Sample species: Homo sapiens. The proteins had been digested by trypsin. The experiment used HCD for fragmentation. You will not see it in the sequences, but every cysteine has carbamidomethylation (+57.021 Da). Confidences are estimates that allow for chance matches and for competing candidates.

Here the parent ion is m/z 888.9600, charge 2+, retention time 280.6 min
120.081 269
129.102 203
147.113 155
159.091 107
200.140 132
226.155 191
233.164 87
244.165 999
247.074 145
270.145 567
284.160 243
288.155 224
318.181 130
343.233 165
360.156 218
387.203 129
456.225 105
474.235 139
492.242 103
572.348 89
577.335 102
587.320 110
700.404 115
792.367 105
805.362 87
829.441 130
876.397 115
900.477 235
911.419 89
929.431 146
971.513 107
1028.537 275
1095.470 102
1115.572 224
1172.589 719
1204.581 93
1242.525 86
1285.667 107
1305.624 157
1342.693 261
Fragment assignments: y1 +K at 147.113, y2 +P at 244.165, y3 +V at 343.233, y6 +QTQ at 700.404, y7 +E at 829.441, y8 +A at 900.477, y9 +A at 971.513, y10 +G at 1028.537, y11 +S at 1115.572, y12 +G at 1172.589, y13 +L at 1285.667, y14 +G at 1342.693, b3 +SSL at 288.155, b5 +FG at 492.242, y1-H2O at 129.102, y2-H2O at 226.155, b3-H2O at 270.145, b5-H2O at 474.235, b6-H2O at 587.320, int LFG at 318.181, imm(F) at 120.081
Matches:
- SSLFGLGSGAAEQTQVPK | 0.99
Modified residues: none | Chemical formula: C77H125N21O27 | Theoretical neutral mass: 1775.9054 Da | Precursor error: +0.0 ppm | Explained intensity: 70% | Residues whose order the peaks leave open: S1-L3, Q13-Q15